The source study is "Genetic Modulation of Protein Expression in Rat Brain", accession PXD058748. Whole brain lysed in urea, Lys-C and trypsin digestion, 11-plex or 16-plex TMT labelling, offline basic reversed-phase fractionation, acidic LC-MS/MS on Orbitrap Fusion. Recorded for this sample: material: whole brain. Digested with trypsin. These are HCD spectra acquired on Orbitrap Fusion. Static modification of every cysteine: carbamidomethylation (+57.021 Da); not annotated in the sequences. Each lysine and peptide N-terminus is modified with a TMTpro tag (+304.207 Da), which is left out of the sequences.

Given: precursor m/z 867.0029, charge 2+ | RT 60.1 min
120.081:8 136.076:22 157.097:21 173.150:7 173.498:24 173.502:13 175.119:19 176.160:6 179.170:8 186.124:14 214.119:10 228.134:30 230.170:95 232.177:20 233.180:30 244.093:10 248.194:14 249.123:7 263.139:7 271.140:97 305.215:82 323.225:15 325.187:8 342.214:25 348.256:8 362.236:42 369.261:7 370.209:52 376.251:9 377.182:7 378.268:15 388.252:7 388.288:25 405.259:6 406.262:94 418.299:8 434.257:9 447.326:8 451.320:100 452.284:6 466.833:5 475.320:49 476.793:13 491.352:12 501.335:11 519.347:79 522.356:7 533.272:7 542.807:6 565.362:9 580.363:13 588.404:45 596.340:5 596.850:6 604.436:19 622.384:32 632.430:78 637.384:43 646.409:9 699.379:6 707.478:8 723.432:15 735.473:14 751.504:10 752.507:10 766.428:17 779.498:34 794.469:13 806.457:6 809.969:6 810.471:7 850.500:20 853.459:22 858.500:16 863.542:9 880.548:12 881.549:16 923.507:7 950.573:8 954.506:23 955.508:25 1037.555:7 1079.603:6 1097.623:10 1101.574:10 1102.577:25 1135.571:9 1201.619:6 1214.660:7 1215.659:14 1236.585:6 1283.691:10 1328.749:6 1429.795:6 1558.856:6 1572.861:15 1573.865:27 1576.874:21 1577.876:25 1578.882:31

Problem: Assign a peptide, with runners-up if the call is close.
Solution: TLLFTSEGEK (prob. 0.99)

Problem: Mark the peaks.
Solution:
451.32,y1
406.26,b1
305.22,cleaved tag
519.35,b2
632.43,b3
637.38,y3
779.50,b4
955.51,y6 isotope
954.51,y6
853.46,y5
604.44,a3
766.43,y4
378.27,a1
580.36,y2
491.35,a2
880.55,b5
501.34,b2-H2O
1101.57,y7
751.50,a4
120.08,Imm-F
1214.66,y8

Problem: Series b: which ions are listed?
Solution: b1, b2, b3, b4 and b5.